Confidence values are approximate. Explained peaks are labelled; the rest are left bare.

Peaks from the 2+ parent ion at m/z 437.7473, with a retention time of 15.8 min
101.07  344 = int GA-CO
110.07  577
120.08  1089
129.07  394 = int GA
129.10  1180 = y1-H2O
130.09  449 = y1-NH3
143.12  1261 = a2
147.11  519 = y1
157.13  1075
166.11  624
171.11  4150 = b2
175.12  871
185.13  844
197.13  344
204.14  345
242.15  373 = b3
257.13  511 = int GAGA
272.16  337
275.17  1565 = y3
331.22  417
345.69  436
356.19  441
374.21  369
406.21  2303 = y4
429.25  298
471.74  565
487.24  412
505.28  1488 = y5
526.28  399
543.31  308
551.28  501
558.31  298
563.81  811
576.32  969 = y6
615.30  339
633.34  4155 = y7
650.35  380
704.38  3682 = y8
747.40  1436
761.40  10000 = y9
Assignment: LGAGAVMGAK, 0.99
Molecular formula: C37H67N11O11S
Monoisotopic mass: 873.4742 Da
Precursor mass error: +6.7 ppm
Protein: Aldehyde ferredoxin oxidoreductase (C3Y92_10990, A0A4P6I1Q1)
Residues: 189-198
Neutral mass: 873.480 Da
Stretches of unproven order: G8-A9

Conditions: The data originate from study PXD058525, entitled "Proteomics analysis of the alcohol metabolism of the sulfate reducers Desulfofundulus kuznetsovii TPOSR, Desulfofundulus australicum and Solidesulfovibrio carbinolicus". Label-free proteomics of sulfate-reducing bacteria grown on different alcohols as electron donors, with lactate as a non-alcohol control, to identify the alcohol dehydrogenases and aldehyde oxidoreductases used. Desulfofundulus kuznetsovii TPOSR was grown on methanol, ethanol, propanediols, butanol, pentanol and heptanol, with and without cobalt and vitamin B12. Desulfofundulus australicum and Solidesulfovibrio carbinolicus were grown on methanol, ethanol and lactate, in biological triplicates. Experimental condition: material: cells; genotype: wild type; treatment: electron donor: methanol; dose: 20 mM; medium: sulfate basal medium with cobalt and vitamin B12; time: mid-exponential phase. Protein cleavage by trypsin. MS instrument: Orbitrap Exploris 480 | fragmentation: HCD.